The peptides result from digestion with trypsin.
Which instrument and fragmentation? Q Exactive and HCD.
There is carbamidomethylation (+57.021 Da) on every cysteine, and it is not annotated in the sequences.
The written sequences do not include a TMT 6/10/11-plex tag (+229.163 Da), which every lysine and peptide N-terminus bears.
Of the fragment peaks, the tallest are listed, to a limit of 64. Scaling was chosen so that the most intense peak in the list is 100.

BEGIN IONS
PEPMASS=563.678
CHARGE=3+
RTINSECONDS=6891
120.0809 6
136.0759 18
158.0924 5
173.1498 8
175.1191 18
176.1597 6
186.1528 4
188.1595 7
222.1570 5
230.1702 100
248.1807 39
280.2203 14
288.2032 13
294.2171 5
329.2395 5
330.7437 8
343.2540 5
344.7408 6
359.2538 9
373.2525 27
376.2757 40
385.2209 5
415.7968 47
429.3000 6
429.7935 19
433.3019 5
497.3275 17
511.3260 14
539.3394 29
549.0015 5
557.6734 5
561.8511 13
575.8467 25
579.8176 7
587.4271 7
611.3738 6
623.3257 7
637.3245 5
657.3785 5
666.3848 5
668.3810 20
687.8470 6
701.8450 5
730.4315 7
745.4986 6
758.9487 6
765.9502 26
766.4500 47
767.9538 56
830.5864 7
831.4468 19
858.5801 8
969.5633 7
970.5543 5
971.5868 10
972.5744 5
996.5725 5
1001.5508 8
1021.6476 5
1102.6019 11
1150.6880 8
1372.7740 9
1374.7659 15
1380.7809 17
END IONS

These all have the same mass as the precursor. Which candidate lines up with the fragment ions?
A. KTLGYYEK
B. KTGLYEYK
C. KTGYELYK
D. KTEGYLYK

(B)

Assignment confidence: confident
Assignments:
m/z 230.1702: intact tag
m/z 376.2757: y1
m/z 539.3394: y2
m/z 373.2525: b3^2+
m/z 575.8467: b6^2+
m/z 668.3810: y3
m/z 429.7935: b4^2+
m/z 831.4468: y4
m/z 136.0759: Imm-Y
m/z 511.3260: b5^2+
m/z 1102.6019: y7
m/z 1001.5508: y6
m/z 1150.6880: b6
m/z 858.5801: b4
m/z 830.5864: a4
m/z 587.4271: b1
m/z 745.4986: b3
m/z 344.7408: b2^2+
m/z 557.6734: prec-H2O^3+
m/z 1021.6476: b5
m/z 294.2171: b1^2+
m/z 657.3785: b7^2+